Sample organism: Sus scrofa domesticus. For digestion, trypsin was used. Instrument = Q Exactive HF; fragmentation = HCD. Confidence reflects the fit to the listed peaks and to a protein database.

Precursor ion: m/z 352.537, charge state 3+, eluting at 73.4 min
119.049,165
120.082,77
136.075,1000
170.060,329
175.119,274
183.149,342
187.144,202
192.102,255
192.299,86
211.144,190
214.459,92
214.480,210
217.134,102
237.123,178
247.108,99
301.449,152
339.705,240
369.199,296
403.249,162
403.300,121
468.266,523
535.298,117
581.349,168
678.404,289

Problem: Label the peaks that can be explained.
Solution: {"175.119": "y1 +R", "369.199": "y3 +GH", "468.266": "y4 +V", "581.349": "y5 +L", "678.404": "y6 +P", "339.705": "y6++", "247.108": "b2-H2O", "237.123": "a2", "183.149": "internal LP-CO", "211.144": "internal LP", "136.075": "Imm-Y"}

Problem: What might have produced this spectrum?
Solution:
1. YTLPLVGHR (99%)

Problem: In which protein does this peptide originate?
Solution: Protein disulfide-isomerase (A0A8D0U721), residues 438 to 446 (shared; other genes: 5).

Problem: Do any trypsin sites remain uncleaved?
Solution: It has none.

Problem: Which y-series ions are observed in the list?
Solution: y1, y3, y4, y5 and y6.

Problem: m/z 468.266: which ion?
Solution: You are looking at y4 at m/z 468.266, which corresponds to the last 4 residues (VGHR), charge 1+.